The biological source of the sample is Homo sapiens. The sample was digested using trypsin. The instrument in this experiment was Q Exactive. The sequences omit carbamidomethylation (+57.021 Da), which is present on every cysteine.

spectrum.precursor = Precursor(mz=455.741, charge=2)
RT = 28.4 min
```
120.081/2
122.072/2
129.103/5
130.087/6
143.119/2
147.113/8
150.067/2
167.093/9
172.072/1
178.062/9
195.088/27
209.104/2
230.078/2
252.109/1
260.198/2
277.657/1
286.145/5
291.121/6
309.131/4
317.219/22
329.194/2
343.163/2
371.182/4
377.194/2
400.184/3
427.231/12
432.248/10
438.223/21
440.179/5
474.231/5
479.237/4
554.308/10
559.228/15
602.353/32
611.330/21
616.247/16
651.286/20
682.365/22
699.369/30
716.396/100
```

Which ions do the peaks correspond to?
y1+ +K at 147.113; y2+ +L at 260.198; y3+ +G at 317.219; y4+ +D at 432.248; y6+ +GL at 602.353; y7+ +N at 716.396; y8++ +H at 427.231; b2+ +GH at 195.088; b3+ +N at 309.131; b5+ +GL at 479.237; b7+ +DG at 651.286; y1-H2O+ at 129.103; y1-NH3+ at 130.087; y7-NH3+ at 699.369; b3-H2O+ at 291.121; a2+ at 167.093; internal NG at 172.072; internal HN at 252.109; internal GLDG at 343.163; internal NGLD at 400.184

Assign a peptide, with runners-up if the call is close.
  GHNGLDGLK	high, 99%

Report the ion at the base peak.
The ion at m/z 716.396 is y7+, corresponding to the last 7 residues (NGLDGLK), charge 1+.

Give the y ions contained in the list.
y1, y2, y3, y4, y6, y7 and y8.

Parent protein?
Collagen alpha-2(I) chain (COL1A2, P08123), residues 181 to 189.

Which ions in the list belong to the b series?
b2, b3, b5 and b7.